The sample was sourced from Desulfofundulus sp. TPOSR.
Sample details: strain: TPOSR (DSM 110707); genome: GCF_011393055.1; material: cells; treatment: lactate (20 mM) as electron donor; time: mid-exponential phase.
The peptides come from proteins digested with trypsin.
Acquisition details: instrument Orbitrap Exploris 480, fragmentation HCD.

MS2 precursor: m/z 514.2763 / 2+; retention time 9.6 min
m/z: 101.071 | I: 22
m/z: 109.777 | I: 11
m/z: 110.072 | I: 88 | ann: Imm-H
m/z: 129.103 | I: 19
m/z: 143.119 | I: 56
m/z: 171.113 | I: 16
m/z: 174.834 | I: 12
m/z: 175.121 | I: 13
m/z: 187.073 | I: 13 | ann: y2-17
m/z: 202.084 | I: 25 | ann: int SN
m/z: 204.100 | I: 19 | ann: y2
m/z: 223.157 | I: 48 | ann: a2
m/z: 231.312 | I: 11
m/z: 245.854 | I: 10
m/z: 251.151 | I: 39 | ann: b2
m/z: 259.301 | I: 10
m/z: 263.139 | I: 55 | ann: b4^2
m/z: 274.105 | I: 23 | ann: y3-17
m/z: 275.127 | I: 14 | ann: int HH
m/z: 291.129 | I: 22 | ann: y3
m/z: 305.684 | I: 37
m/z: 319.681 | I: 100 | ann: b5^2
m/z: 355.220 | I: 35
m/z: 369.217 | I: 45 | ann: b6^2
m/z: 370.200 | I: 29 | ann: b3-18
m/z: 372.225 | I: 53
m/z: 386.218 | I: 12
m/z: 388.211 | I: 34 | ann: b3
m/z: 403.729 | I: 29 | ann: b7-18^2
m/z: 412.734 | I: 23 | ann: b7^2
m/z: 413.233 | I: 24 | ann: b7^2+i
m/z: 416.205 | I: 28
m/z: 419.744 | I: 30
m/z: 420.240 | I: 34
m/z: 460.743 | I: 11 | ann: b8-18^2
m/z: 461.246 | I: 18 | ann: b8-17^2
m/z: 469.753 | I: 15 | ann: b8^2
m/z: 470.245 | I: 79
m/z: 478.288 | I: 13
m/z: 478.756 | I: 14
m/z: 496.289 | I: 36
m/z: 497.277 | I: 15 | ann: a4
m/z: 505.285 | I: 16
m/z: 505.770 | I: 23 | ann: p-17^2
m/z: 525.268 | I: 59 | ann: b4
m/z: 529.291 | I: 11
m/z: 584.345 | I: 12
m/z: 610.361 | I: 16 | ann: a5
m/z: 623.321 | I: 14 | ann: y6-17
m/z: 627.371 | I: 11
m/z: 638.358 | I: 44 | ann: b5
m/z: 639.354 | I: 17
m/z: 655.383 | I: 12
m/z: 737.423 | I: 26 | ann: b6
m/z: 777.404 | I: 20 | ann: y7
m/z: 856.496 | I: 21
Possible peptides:
  HIHHLVSNA - 99%
Modified residues: none
Elemental formula: C45H70N16O12
Mass error: +2.1 ppm
Bonds covered: 7 of 8
Observed mass: 1026.538 Da